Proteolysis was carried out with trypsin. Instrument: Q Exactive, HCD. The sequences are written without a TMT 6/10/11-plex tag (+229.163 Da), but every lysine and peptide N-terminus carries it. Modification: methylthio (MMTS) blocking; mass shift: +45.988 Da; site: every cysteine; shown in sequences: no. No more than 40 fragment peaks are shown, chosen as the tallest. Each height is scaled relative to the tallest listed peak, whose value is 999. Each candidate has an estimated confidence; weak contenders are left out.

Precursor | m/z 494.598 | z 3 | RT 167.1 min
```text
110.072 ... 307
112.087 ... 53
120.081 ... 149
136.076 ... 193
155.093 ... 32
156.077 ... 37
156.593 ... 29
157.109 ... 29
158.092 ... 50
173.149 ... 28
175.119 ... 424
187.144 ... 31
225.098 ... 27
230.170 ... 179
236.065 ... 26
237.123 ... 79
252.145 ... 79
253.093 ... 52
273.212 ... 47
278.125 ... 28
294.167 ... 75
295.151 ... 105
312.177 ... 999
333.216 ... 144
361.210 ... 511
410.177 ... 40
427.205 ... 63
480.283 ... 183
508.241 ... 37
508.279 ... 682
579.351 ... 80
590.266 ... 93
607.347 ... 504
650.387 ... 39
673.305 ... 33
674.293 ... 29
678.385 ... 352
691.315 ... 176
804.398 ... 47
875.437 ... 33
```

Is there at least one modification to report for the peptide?
No, there is none to report.

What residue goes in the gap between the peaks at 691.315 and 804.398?
Subtraction gives 113.083, which matches the residue mass of leucine or isoleucine (L/I) (113.084).

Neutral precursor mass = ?
Neutral mass = 3 × (m/z − 1.00728) = 1480.772 Da.

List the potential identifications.
MFVALTYDHR
Probability: 0.99
Lower-ranked matches: none

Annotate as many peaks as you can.
  312.177 y2
  508.279 b2
  361.210 b1
  607.347 b3
  175.119 y1
  678.385 b4
  110.072 imm(H)
  136.076 imm(Y)
  480.283 a2
  230.170 tag ion
  691.315 y5
  120.081 imm(F)
  333.216 a1
  295.151 y2-NH3
  590.266 y4
  579.351 a3
  294.167 y2-H2O
  427.205 y3
  112.087 imm(R-NH3)
  253.093 internal DH
  158.092 y1-NH3
  804.398 y6
  410.177 y3-NH3
  650.387 a4
  875.437 y7
  673.305 y5-H2O
  674.293 y5-NH3
  157.109 y1-H2O
  156.593 y2^2+
  225.098 internal DH-CO

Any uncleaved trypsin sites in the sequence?
None present.

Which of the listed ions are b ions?
b1, b2, b3 and b4.

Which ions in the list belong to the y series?
y1, y2, y3, y4, y5, y6 and y7.

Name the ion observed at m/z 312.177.
m/z 312.177 is y2: the last 2 residues (HR), charge 1+.